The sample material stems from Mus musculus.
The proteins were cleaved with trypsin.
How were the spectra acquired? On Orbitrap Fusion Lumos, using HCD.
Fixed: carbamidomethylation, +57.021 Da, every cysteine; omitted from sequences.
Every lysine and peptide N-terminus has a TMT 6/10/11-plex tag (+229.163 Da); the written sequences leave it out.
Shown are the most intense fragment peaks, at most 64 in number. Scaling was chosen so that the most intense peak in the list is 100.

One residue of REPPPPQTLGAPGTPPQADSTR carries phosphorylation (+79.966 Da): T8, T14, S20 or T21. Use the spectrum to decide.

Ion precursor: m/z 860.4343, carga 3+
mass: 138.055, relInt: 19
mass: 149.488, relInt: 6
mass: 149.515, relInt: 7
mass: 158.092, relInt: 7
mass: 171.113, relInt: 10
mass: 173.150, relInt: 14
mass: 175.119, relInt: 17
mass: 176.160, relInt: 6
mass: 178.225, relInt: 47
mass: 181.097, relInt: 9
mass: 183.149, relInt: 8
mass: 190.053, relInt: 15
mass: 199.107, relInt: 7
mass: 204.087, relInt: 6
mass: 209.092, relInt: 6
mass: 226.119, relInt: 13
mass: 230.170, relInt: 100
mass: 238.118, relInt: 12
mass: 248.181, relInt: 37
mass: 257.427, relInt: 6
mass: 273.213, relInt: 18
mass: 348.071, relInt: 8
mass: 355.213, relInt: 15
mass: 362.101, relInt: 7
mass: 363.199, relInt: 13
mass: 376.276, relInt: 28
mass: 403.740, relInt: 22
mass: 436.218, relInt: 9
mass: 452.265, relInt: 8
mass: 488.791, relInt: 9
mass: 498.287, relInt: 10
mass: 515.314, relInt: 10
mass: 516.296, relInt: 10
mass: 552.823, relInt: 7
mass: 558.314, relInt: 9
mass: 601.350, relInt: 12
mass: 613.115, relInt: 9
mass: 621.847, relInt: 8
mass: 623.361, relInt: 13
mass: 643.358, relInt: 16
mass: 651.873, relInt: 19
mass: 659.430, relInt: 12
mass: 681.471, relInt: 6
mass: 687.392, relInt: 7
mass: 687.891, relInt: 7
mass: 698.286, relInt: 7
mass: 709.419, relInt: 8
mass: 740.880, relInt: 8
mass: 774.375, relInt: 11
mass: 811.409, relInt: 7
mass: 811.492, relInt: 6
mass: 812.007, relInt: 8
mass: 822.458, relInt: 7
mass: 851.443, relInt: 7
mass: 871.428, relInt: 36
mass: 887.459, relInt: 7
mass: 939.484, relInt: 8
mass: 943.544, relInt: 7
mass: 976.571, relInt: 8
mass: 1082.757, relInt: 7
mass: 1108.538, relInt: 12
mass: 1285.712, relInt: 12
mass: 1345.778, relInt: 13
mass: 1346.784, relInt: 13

Position of the modification: T14. Written out: REPPPPQTLGAPGT[Phospho]PPQADSTR. b9 2+ at 623.361, b10 2+ at 651.873 and b11 2+ at 687.392 will fit T14 but will not fit T8. The assignment to T14 agrees with y3 at 363.199, y7 at 774.375 and y8 at 871.428, while the assignment to S20 does not. T14 fits y3 at 363.199, y7 at 774.375 and y8 at 871.428; the alternative, T21, fails to.

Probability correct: 0.99
Annotation: 230.170 -> intact tag | 871.428 -> y8 | 403.740 -> b5 2+ | 651.873 -> b10 2+ | 175.119 -> y1 | 643.358 -> b10-NH3 2+ | 355.213 -> b4 2+ | 226.119 -> int(GAP) | 623.361 -> b9 2+ | 363.199 -> y3 | 1108.538 -> y11-H3PO4 | 1285.712 -> b10-NH3 | 774.375 -> y7 | 516.296 -> b7 2+ | 515.314 -> b2 | 498.287 -> b2-NH3 | 436.218 -> y8 2+ | 452.265 -> b6 2+ | 709.419 -> b4 | 687.891 -> b11 2+ 13C | 687.392 -> b11 2+ | 158.092 -> y1-NH3